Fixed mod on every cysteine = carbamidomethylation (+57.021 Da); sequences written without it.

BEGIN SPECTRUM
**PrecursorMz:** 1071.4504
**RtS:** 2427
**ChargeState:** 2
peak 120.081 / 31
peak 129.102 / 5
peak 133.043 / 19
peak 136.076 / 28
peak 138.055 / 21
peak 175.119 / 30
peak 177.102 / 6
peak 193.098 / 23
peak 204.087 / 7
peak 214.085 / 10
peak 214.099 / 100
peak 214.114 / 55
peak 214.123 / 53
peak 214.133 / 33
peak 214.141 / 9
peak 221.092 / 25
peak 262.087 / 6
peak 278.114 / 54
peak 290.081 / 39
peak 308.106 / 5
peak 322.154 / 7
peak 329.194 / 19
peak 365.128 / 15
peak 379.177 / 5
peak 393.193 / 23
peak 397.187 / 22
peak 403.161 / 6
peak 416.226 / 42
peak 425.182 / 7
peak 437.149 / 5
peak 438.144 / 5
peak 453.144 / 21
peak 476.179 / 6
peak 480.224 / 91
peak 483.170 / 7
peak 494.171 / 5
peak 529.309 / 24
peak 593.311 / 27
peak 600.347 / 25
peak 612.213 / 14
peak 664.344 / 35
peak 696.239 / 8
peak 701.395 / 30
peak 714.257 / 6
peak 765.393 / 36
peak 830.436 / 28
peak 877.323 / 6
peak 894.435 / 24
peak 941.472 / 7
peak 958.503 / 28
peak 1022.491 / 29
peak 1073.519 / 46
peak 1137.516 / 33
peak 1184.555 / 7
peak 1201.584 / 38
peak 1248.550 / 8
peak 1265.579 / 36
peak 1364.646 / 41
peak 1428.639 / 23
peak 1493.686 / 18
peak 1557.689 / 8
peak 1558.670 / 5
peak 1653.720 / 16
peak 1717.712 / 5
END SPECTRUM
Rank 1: GYGFCEYQDQETALSAM(+15.99)R (99%)
Modified residues: oxidation on M17
Calculated monoisotopic mass: 2140.8830 Da
Mass error: +1.5 ppm
Bond coverage: 16 of 17
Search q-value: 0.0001
Observed mass: 2140.886 Da
Stretches of unproven order: G1-Y2
Matched peaks: 120.081 [imm(F)]; 133.043 [imm(C(cam))]; 136.076 [imm(Y)]; 175.119 [y1]; 193.098 [a2]; 221.092 [b2]; 262.087 [internal CE-28]; 278.114 [b3]; 290.081 [internal CE]; 308.106 [internal FC]; 322.154 [y2]; 329.194 [y3-64]; 365.128 [internal GFC]; 393.193 [y3]; 397.187 [a4]; 416.226 [y4-64]; 425.182 [b4]; 437.149 [internal FCE]; 453.144 [internal CEY]; 480.224 [y4]; 494.171 [internal GFCE]; 529.309 [y5-64]; 593.311 [y5]; 600.347 [y6-64]; 664.344 [y6]; 696.239 [b6-18]; 701.395 [y7-64]; 714.257 [b6]; 765.393 [y7]; 830.436 [y8-64]; 877.323 [b7]; 894.435 [y8]; 1022.491 [y9]; 1073.519 [y10-64]; 1137.516 [y10]; 1201.584 [y11-64]; 1248.550 [y11-17]; 1265.579 [y11]; 1364.646 [y12-64]; 1428.639 [y12]; 1493.686 [y13-64]; 1557.689 [y13]; 1653.720 [y14-64]; 1717.712 [y14]

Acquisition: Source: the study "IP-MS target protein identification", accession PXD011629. Antibody cross-linked to CNBr-activated Sepharose 4B, pull-down from membrane or nuclear extracts; target band excised from Coomassie-stained SDS-PAGE, in-gel digested; LC-MS/MS on Q Exactive or LTQ Orbitrap Velos. Sample details: material: SDS-PAGE gel band of immunoprecipitate; treatment: immunoprecipitation with monoclonal antibody; extract: antibody pull-down, in-gel digest. The proteins had been digested by trypsin. The experiment used HCD for fragmentation.